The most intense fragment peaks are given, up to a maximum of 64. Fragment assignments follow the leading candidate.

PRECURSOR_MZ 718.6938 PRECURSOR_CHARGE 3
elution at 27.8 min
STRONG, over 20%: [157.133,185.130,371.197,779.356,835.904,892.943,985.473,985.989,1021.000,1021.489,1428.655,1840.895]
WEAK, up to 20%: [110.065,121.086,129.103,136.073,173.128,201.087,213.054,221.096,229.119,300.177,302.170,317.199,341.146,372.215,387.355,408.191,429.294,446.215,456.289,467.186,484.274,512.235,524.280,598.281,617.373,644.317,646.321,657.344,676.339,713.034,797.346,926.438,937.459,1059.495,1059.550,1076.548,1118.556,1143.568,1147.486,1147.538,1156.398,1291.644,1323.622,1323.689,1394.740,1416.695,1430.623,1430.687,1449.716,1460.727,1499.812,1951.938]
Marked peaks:
y11	1428.655
y12++ +E	779.356
y13++ +I	835.904
y15 +GL	1840.895
y16++ +E	985.473
y17++ +A	1021.000
b2 +LA	185.130
b4 +EG	371.197
b5 +L	484.274
y1-H2O	129.103
y9-H2O	1118.556
y16-H2O	1951.938
a2	157.133
imm Y	136.073
Candidate: LAEGLIEYETLTREEMEK
Match confidence: very likely, 90%
Modifications: none; Mass error: +1.6 ppm; Backbone bonds with an ion: 7 of 17; Observed mass: 2153.060 Da

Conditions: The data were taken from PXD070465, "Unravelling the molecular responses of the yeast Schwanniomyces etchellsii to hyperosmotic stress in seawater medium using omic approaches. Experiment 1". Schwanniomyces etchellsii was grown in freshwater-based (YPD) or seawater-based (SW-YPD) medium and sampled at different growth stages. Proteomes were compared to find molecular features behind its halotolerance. Recorded for this sample: organism: Schwanniomyces etchellsii; strain: CECT 11406; material: yeast cells. Proteins were proteolysed with trypsin. Instrument: TripleTOF 6600+.